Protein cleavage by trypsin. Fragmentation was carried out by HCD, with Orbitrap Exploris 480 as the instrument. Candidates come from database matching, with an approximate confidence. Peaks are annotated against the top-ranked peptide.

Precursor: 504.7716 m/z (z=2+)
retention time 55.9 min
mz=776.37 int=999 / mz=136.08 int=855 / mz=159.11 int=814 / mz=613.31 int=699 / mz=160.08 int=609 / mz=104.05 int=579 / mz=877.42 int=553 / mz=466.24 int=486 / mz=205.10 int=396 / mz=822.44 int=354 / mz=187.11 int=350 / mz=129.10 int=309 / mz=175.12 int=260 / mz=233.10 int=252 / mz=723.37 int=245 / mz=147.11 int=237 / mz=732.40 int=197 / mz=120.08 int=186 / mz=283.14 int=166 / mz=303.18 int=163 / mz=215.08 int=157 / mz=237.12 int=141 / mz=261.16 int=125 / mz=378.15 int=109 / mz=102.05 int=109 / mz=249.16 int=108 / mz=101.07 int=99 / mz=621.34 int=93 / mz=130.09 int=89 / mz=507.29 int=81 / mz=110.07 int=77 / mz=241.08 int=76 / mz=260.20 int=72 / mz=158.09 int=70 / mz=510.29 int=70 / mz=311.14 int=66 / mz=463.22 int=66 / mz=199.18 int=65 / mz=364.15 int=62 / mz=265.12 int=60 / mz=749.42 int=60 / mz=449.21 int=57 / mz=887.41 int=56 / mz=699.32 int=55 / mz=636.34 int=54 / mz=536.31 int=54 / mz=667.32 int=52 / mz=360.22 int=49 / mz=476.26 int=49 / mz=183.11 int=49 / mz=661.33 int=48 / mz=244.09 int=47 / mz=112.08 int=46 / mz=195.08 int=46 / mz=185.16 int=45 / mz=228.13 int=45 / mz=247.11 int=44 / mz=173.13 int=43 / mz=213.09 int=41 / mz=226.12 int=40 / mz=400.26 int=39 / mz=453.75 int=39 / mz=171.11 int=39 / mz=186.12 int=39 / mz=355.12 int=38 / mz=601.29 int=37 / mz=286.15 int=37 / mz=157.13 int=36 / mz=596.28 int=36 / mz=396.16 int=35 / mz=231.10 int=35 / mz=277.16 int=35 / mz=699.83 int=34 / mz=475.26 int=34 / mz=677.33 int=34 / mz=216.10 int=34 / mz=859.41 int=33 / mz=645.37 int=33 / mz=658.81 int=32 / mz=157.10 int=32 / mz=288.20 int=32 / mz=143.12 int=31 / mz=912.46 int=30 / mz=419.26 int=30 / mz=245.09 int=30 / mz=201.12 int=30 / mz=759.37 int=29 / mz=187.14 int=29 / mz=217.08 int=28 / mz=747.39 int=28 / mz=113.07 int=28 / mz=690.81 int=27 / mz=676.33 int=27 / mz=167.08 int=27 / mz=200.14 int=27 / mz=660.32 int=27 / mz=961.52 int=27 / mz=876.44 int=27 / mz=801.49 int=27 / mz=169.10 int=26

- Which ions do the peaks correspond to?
  y1 at 147.11, y2 at 261.16, y3 at 360.22, y4 at 507.29, y5 at 636.34, y6 at 723.37, y7 at 822.44, b2 at 187.11, y1-H2O at 129.10, y1-NH3 at 130.09, b2-H2O at 169.10, a2 at 159.11, VSEF internal at 463.22, E immonium at 102.05, F immonium at 120.08

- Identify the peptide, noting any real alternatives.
  SVVSEFVNK
ID confidence: very high
Likely interfering peptide: MTYFYGAR (2+), giving y1 at 175.12, b2 at 233.10, y3 at 303.18, y4 at 466.24, y5 at 613.31, y6 at 776.37, y7 at 877.42